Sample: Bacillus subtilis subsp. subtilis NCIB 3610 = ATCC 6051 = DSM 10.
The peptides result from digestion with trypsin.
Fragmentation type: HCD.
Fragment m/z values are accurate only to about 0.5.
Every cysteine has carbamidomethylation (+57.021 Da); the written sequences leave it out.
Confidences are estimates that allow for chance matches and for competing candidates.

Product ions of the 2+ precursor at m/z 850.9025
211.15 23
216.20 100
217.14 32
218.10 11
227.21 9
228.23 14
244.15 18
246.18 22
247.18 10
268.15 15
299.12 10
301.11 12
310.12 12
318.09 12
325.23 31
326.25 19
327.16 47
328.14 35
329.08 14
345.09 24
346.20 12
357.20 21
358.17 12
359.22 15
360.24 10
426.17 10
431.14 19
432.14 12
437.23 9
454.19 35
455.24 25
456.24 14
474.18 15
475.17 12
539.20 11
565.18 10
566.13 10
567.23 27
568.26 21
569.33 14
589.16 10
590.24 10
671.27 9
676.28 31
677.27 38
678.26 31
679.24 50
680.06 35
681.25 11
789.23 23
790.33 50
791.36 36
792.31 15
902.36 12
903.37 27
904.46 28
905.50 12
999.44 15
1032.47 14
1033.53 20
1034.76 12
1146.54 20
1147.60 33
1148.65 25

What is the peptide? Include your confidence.
VVEKPDESQVDNNVE
Reliability: high, 99%
Runners-up: none in contention

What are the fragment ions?
904.46 y8; 1033.53 y9; 905.50 y8 M+1; 310.12 b3-18; 590.24 y5

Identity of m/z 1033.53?
Identity of m/z 1033.53: y9 - the last 9 residues (ESQVDNNVE), charge 1+.

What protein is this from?
Uncharacterized protein (zpbG, S5E101), residues 57 to 71.

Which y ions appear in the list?
y5, y8 and y9.